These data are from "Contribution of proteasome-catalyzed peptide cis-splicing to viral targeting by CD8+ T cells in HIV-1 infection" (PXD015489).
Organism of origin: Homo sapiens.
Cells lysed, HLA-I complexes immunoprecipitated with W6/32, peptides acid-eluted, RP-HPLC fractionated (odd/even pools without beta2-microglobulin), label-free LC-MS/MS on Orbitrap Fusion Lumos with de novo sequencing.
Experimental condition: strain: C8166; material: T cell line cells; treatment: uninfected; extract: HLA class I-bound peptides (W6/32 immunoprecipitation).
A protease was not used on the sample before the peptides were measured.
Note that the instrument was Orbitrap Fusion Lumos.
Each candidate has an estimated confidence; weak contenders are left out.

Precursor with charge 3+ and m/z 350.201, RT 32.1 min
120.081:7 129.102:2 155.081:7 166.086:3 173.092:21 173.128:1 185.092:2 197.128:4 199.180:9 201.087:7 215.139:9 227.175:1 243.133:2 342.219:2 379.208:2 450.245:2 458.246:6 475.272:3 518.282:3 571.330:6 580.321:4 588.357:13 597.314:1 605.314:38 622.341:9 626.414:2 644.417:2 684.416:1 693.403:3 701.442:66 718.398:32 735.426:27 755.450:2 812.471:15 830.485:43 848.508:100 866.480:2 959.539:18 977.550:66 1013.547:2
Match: AEIISRRGF (confident)
Chemical formula: C46H77N15O13
Calculated monoisotopic mass: 1047.5825 Da
Intensity explained: 65%
Species: Homo sapiens
Measured neutral mass: 1047.581 Da
Identified fragments: 120.081 [imm(F)] | 166.086 [y1] | 173.092 [a2] | 199.180 [internal-II-CO] | 201.087 [b2] | 215.139 [internal-EI-CO] | 227.175 [internal-II] | 243.133 [internal-EI] | 379.208 [y3] | 518.282 [y4-NH3] | 605.314 [y5-NH3] | 622.341 [y5] | 718.398 [y6-NH3] | 735.426 [y6] | 848.508 [y7] | 866.480 [b8-NH3] | 959.539 [y8-H2O] | 977.550 [y8]